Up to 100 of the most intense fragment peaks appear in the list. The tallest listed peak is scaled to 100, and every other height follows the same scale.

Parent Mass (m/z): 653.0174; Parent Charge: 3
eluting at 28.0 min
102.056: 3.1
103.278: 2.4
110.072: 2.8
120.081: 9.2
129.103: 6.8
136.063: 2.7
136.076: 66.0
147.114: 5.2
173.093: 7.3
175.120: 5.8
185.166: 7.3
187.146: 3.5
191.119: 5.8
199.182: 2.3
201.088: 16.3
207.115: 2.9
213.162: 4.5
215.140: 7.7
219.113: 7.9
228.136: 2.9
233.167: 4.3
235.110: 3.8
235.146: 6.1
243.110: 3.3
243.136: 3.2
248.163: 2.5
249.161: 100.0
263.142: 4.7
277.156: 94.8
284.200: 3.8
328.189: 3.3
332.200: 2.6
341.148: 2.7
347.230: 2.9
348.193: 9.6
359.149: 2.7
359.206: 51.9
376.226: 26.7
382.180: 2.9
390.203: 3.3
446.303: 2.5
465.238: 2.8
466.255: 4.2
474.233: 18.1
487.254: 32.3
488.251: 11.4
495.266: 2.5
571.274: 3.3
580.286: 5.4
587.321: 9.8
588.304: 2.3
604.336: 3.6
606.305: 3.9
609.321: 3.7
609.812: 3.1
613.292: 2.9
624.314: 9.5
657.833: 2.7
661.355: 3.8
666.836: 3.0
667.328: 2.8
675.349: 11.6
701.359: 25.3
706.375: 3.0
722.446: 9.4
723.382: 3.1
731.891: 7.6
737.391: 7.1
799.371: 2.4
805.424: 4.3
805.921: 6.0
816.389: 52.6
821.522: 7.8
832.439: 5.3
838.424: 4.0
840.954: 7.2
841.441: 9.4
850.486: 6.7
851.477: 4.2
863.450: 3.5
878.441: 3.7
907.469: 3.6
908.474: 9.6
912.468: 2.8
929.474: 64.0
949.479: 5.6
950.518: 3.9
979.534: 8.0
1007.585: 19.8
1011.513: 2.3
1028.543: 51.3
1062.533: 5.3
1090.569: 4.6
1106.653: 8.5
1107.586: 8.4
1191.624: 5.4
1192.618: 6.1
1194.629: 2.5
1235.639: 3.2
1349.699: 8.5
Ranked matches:
* LYAFINQQEILHPNEK - 99%
Mods: none; Molecular formula: C90H137N23O26; Source protein: Cytosolic protein (DEACI_0978, A0A8S0W9E1); Residues: 86-101; Observed mass: 1956.030 Da; Residues whose order the peaks leave open: L1-Y2
Annotation: E immonium 102.06 | H immonium 110.07 | F immonium 120.08 | y_1-H2O 129.10 | Y immonium 136.08 | y_1 147.11 | internal AF-CO 191.12 | internal YA-CO 207.12 | internal EI-CO 215.14 | internal AF 219.11 | internal IN 228.14 | internal YA 235.11 | internal NQ 243.11 | internal EI 243.14 | a_2 249.16 | b_2 277.16 | internal AFI 332.20 | internal PNE 341.15 | b_3 348.19 | internal YAF 382.18 | y_3 390.20 | y_4 487.25 | b_4 495.27 | y_5-H2O 606.31 | y_10-H2O^2 609.32 | y_10-NH3^2 609.81 | y_5 624.31 | y_11-NH3^2 666.84 | y_11^2 675.35 | y_12-NH3^2 723.38 | y_12^2 731.89 | y_6 737.39 | y_13^2 805.42 | y_13^2 isotope 805.92 | b_7-H2O 832.44 | y_14^2 840.95 | b_14^2 841.44 | y_7 850.49 | y_8 979.53 | y_9-NH3 1090.57 | y_9 1107.59 | y_10 1235.64 | y_11 1349.70
Likely also present: LYVLDNIDPSR/2 at m/z 652.85, with y_1 175.12 | y_3 359.21 | b_3 376.23 | y_4 474.23 | y_5 587.32 | b_5 604.34 | y_6 701.36 | y_7 816.39 | y_8 929.47 | y_9 1028.54

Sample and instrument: The origin of the sample is Acididesulfobacillus acetoxydans. Recorded for this sample: strain: DSM 29876; material: cells; medium: anoxic basal medium with glycerol and yeast extract; time: mid-exponential phase; treatment: nitrate as electron acceptor (20 mM nitrate). Digestion protease: trypsin. The instrument in this experiment was Orbitrap Exploris 480; ions were fragmented by HCD.